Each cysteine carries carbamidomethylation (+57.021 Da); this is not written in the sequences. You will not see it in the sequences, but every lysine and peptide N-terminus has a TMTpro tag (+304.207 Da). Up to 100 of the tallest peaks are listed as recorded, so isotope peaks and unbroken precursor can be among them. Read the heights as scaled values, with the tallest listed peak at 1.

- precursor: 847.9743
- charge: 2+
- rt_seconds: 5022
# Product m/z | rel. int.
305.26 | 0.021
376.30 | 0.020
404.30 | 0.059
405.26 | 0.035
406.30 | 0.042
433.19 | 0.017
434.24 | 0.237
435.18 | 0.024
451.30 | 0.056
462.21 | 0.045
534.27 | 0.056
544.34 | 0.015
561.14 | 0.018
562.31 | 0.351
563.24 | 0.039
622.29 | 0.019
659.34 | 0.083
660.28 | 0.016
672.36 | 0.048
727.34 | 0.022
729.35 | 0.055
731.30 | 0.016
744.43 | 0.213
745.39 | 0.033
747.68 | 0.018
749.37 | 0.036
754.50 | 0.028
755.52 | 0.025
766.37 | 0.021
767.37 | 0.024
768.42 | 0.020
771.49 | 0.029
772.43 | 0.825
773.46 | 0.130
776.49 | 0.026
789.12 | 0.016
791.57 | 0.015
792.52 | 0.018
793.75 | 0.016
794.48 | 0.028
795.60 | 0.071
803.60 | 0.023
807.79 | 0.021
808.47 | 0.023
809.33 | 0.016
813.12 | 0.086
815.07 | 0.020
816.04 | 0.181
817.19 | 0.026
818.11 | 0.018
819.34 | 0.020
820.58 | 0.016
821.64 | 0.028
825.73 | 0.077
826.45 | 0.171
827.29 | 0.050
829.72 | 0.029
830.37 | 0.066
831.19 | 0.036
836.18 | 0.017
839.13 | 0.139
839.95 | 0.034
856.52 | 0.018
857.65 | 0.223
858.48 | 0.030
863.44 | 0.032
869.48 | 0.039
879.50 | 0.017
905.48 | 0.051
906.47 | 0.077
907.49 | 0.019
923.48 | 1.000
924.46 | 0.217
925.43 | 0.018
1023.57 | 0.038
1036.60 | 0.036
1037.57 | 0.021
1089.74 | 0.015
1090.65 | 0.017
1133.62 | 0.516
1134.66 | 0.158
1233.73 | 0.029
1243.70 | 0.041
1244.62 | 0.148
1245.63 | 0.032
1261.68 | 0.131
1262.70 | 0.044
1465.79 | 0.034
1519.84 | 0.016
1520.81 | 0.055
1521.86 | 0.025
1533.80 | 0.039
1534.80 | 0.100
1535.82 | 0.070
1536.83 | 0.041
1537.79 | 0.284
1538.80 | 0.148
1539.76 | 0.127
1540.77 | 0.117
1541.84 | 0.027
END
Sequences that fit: {"EQPLPPGPIGTER": "almost certain, 99%"}
Modified residues: only the fixed ones
Chemical formula: C69[13C]7H124N18[15N]2O23
Monoisotopic mass: 1693.9324 Da
Precursor mass error: +1.0 ppm
Intensity explained: 65%
Backbone bonds with an ion: 9 of 12
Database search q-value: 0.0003
Protein match: Protein PRRC2A (PRRC2A, P48634)
Protein positions: 1725-1737
Matched peaks: 923.48 is y9 | 772.43 is b4 | 1133.62 is y11 | 562.31 is b2 | 434.24 is b1 | 924.46 is y9 13C | 744.43 is a4 | 826.45 is y8 | 1134.66 is y11 13C | 1244.62 is y12-NH3 | 839.13 is precursor-H2O²⁺ | 1261.68 is y12 | 773.46 is b4 13C | 659.34 is b3 | 906.47 is y9-NH3 | 534.27 is a2 | 1520.81 is b12 | 729.35 is y7 | 905.48 is y9-H2O | 827.29 is y8 13C | 672.36 is y6 | 462.21 is y4 | 406.30 is a1 | 1243.70 is y12-H2O | 869.48 is b5 | 563.24 is b2 13C | 1023.57 is b7 | 1036.60 is y10 | 1245.63 is y12-NH3 13C | 1233.73 is b9 | 754.50 is b4-H2O | 1521.86 is b12 13C | 435.18 is b1 13C | 808.47 is y8-H2O | 1037.57 is y10 13C | 907.49 is y9-NH3 13C | 660.28 is b3 13C | 544.34 is b2-H2O

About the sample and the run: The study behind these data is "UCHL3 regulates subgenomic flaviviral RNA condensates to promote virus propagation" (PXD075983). organism=Homo sapiens. The sample: strain: HEK293; material: streptavidin pulldown of cell lysate; extract: biotinylated proteins (BASU proximity labelling, streptavidin enrichment); mixed conditions: ZIKV sfRNA-BoxB or control RNA motif, Zika virus or mock infection. The enzyme used for digestion was trypsin. Measured on Q Exactive HF (CID). Fragment m/z values are accurate only to about 0.5.